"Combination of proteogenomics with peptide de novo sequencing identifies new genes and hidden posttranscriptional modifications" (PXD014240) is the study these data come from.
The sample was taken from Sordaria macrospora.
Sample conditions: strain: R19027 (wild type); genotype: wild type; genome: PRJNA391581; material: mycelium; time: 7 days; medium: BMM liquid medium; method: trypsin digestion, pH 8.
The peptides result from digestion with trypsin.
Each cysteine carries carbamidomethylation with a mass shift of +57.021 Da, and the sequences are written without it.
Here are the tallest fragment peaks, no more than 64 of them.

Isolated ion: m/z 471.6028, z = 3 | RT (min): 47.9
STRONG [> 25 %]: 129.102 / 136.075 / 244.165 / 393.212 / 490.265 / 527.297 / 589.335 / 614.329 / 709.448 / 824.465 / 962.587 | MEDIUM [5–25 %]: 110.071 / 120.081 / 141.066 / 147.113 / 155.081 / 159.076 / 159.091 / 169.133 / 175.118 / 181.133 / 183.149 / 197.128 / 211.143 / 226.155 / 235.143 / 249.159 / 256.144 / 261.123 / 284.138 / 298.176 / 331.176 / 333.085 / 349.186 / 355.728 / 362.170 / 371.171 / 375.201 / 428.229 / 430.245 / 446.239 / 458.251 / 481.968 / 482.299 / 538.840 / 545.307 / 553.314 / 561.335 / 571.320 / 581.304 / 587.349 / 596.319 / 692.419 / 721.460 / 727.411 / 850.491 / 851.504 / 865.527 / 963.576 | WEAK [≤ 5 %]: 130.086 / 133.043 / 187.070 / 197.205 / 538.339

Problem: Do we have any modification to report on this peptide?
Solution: Nope.

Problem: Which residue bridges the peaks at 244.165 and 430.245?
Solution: The gap amounts to 186.080; the matching residue is tryptophan (W) at residue mass 186.079.

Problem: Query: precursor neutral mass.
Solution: 1411.787 Da, obtained as 3 × (m/z − 1.00728).

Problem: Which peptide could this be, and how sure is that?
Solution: KTYPVPLSPWPK
Certainty: 99%
Competing matches: n/a

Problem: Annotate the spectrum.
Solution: y7 at 824.465, y2 at 244.165, b5 at 589.335, y5 at 614.329, y1-H2O at 129.102, b4 at 490.265, y4 at 527.297, b3 at 393.212, immonium Y at 136.075, int PL-CO at 183.149, y6 at 727.411, int PW at 284.138, b5-H2O at 571.320, int PLS at 298.176, int PL at 211.143, immonium W at 159.091, y3 at 430.245, y2-H2O at 226.155, a5 at 561.335, y1 at 147.113, int PW-CO at 256.144, int PLSPW at 581.304, int TYP at 362.170, int PV-CO at 169.133, int SPW at 371.171, int PV at 197.128, y5-H2O at 596.319, b3-H2O at 375.201, int YP at 261.123, y1-NH3 at 130.086

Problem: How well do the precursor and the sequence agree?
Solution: Theoretical m/z = 471.6027, thus error = +0.1 ppm.